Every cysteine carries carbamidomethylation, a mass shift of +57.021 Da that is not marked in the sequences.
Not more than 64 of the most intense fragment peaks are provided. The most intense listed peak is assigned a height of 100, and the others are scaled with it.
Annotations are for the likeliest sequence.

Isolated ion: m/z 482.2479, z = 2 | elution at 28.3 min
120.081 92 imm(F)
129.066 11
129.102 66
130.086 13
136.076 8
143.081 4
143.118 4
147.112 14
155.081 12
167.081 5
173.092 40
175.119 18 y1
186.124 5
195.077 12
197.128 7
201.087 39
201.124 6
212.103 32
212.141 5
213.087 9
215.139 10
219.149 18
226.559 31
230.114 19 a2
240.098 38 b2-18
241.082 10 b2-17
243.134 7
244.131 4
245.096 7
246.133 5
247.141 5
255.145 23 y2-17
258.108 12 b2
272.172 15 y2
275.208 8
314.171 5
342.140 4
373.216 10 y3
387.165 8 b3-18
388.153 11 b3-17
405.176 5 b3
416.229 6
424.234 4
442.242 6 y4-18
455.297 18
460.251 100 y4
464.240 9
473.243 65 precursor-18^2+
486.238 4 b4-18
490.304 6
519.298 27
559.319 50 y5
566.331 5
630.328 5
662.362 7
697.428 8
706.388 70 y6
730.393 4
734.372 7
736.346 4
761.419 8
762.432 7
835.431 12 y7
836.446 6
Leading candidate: QEFVSTPR (0.99)
Formula: C42H66N12O14
Monoisotopic mass: 962.4821 Da
Precursor error: -0.9 ppm
Cleavages seen: 7 of 7
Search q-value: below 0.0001
Protein match: ABC-type dipeptide transport system, periplasmic component (Ferpe_0761, H9UBI5)
Location: 530-537
Organism: Fervidobacterium pennivorans
Peptide ends: one end was not made by the enzyme
Residues the ladder does not order: none

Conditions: Sample organism: Fervidobacterium pennivorans DSM 9078. Proteolysis: trypsin. Instrument | Orbitrap Exploris 480.